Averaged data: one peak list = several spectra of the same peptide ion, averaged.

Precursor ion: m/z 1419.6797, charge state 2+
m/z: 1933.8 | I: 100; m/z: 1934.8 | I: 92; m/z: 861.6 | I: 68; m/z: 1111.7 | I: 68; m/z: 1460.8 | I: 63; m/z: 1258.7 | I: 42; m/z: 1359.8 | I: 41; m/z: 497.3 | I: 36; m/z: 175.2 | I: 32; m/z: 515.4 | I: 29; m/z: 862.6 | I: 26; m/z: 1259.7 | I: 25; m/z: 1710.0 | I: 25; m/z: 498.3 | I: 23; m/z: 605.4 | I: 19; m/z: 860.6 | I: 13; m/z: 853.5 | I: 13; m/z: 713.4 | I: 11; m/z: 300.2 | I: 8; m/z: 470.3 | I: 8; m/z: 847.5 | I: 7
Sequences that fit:
1) NWLTFNEPQTFTTFSYGTGVFAPGR (90%)
Monoisotopic mass: 2837.3449 Da
Explained intensity: 86%
Bond coverage: 8 of 24
Annotation: y1 = 175.2; b4-H2O = 497.3; b4 = 515.4; y9 = 861.6; y9 M+1 = 862.6; y11 = 1111.7; y12 = 1258.7; y12 M+1 = 1259.7; y13 = 1359.8; y14 = 1460.8; b14-H2O = 1710.0; y18 = 1933.8; y18 M+1 = 1934.8

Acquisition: Sample species: Zea mays. Note that fragmentation was by HCD. MS2 resolution: low (0.5 m/z tolerance).